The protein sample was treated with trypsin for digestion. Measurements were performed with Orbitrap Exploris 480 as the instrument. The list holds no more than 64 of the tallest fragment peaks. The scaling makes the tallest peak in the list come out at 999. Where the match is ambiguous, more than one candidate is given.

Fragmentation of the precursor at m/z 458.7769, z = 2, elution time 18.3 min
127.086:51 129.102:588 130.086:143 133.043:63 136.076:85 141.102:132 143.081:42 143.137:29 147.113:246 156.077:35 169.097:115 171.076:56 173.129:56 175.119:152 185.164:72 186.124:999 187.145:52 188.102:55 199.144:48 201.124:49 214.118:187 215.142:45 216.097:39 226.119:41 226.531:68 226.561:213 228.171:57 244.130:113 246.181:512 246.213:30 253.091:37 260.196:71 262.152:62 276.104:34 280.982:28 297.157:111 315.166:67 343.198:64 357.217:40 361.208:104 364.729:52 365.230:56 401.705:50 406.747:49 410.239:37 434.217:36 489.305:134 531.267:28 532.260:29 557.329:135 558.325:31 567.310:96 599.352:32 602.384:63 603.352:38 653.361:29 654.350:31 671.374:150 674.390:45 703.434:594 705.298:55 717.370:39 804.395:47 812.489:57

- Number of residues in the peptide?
  Length: 8 residues.

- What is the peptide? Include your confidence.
  NVTIKDVK - firm

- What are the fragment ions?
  {"y1": 147.11, "y2": 246.18, "y3": 361.21, "y4": 489.31, "y5": 602.38, "y6": 703.43, "b2": 214.12, "b3": 315.17, "b6": 671.37, "y1-H2O": 129.10, "y1-NH3": 130.09, "y2-H2O": 228.17, "y3-H2O": 343.20, "b3-H2O": 297.16, "b4-H2O": 410.24, "b6-H2O": 653.36, "b6-NH3": 654.35, "a2": 186.12, "int VT-CO": 173.13, "int VT": 201.12, "int KD": 244.13}

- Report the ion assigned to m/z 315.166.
  The peak at m/z 315.166 is the ion b3, which here means the first 3 residues (NVT), charge 1+.

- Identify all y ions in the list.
  y1, y2, y3, y4, y5 and y6.

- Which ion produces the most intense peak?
  The peak at m/z 186.124 belongs to a2, i.e. the first 2 residues (NV), charge 1+, minus CO.

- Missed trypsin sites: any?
  1 left uncut: after K5.